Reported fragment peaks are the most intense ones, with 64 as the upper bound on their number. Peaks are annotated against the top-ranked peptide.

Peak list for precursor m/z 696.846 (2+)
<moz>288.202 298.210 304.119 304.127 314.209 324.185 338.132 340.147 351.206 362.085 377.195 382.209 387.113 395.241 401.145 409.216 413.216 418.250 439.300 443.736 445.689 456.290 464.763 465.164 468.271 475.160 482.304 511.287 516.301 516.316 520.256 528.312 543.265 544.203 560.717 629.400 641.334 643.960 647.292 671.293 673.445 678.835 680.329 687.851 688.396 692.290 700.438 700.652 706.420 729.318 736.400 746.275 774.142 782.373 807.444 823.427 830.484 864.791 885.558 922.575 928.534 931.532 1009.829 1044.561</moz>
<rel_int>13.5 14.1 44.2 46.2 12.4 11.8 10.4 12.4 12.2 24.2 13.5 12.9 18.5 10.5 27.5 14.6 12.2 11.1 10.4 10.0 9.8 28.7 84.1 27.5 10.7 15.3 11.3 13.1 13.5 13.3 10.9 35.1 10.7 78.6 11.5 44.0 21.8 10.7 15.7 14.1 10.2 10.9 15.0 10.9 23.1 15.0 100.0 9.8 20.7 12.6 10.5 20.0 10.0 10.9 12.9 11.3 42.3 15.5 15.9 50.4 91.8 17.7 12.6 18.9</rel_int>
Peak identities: 288.202 (y2 +IR); 516.316 (y4 +VE); 629.400 (y5 +L); 700.438 (y6 +A); 928.534 (y8 +PM); 465.164 (b4); 544.203 (b5-H2O); 641.334 (PMALVE internal)
Ranked matches: {"EGYDPMALVEIR": 0.90}
Mods: none | Formula: C61H97N15O20S | Theoretical neutral mass: 1391.6755 Da | Backbone bonds with an ion: 5 of 11 | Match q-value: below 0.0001 | Protein's organism: Caulobacter vibrioides | Stretches of unproven order: E1-D4, P5-M6, V9-E10, I11-R12

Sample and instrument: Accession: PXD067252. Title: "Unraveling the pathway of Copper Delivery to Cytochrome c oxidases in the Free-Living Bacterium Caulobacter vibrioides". The sample was prepared from Caulobacter vibrioides NA1000. The sample: strain: NA1000; material: whole cells. Protein cleavage by trypsin. The instrument was timsTOF Pro.